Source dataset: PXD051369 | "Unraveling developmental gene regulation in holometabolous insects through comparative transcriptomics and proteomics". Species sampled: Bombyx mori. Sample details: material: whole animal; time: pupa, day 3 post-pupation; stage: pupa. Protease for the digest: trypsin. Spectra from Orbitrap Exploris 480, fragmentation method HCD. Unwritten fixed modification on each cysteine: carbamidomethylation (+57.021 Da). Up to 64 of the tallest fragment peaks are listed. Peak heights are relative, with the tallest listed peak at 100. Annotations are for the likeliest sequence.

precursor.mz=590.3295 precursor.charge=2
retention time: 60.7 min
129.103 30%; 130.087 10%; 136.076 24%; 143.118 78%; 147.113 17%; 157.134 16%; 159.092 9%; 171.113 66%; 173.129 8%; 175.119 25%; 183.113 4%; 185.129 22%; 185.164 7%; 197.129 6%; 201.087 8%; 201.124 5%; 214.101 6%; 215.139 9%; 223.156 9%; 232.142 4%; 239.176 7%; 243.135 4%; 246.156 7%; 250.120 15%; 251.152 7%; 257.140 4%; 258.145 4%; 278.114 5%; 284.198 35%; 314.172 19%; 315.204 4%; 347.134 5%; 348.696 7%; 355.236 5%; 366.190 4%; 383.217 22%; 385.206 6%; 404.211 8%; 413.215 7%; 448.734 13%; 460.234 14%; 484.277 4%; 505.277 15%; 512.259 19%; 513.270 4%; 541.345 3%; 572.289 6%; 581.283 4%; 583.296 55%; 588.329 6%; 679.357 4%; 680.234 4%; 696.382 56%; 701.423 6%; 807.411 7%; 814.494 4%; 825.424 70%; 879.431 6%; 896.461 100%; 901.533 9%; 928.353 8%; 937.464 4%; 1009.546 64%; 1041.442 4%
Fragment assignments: y1 +R at 175.119, y2 +A at 246.156, y3 +H at 383.217, y4 +E at 512.259, y5 +A at 583.296, y6 +L at 696.382, y6 2+ at 348.696, y7 +E at 825.424, y7 2+ at 413.215, y8 +A at 896.461, y8 2+ at 448.734, y9 +L at 1009.546, y9 2+ at 505.277, b2 +AV at 171.113, b3 +L at 284.198, b4 +A at 355.236, b5 +E at 484.277, y3-NH3 at 366.190, y6-NH3 at 679.357, y7-H2O at 807.411, y7-H2O 2+ at 404.211, y8-NH3 at 879.431, a2 at 143.118, int(LA-CO) at 157.134, int(LA) at 185.129, int(AE) at 201.087, int(EL-CO) at 215.139, int(EL) at 243.135, int(LAE) at 314.172
Best match: AVLAELAEHAR (prob. 0.99)
Modifications: none | Elemental formula: C51H86N16O16 | Calculated monoisotopic mass: 1178.6408 Da | Precursor mass error: +3.1 ppm | Share of listed intensity explained: 74% | Bonds covered: 9 of 10 | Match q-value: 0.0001 | Residues whose order the peaks leave open: A1-V2